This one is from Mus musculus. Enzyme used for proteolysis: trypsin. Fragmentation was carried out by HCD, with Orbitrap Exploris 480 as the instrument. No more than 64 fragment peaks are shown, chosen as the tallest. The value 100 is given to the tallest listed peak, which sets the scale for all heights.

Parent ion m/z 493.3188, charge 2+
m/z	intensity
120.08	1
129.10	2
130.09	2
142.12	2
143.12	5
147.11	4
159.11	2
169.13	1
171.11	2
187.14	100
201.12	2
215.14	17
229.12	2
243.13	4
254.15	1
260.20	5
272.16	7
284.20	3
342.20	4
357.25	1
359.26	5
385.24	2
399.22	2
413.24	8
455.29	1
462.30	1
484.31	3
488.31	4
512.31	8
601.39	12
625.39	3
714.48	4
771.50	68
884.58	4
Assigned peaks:
* 147.11 = y1 +K
* 260.20 = y2 +L
* 171.11 = b2 +AV
* 512.31 = b5 +VLE
* 625.39 = b6 +L
* 129.10 = y1-H2O
* 130.09 = y1-NH3
* 143.12 = a2
* 484.31 = precursor-H2O²⁺
First choice: AVVLELTLK (0.90)
Modified residues: none | Calculated monoisotopic mass: 984.6219 Da | Backbone bonds with an ion: 5 of 8 | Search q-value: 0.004 | Residues the ladder does not order: A1-V2, V3-E5